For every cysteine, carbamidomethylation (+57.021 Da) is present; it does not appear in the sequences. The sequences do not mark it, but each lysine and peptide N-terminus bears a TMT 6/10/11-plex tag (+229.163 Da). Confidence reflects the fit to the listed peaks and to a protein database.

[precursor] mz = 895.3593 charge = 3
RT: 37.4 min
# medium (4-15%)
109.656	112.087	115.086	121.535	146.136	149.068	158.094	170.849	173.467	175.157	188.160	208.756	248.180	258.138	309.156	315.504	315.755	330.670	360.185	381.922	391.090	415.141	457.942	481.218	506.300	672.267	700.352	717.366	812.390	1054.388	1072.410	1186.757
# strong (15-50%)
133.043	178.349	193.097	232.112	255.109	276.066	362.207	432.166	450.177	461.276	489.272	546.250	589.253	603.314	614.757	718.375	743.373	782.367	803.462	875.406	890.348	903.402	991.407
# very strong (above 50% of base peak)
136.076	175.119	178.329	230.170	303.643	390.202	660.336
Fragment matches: 112.087 is imm. R-NH3, 133.043 is imm. C(cam), 136.076 is imm. Y, 158.094 is y1-NH3, 175.119 is y1, 230.170 is tag ion, 276.066 is int CD, 303.643 is y4 2+, 362.207 is a1, 390.202 is b1, 432.166 is int DCR, 461.276 is a2, 489.272 is b2, 589.253 is y4-NH3, 603.314 is b3, 614.757 is y10 2+, 660.336 is b4, 672.267 is y11 2+, 743.373 is b5-CH4SO, 890.348 is y7-NH3, 903.402 is b6-CH4SO
Rank 1: CVNGM(+15.99)CVCDDGYTGEDCRDR - very likely, 90%
Elemental formula: C99[13C]4H163N32[15N]O41S5 | Calculated monoisotopic mass: 2683.0392 Da | Precursor mass error: +6.3 ppm | Bonds covered: 8 of 19 | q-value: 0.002 | Protein: Tenascin (TNC, P24821) | Position in protein: 480-499 | Taxon: Homo sapiens | Measured neutral mass: 2683.056 Da | Residues the ladder does not order: M5-D9, G11-D16, C17-D19

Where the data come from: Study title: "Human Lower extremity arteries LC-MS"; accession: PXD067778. The sample comes from Homo sapiens. The sample: material: lower extremity artery. For digestion, trypsin was used. The peptide ions were fragmented by HCD; the mass spectrometer was TripleTOF 5600.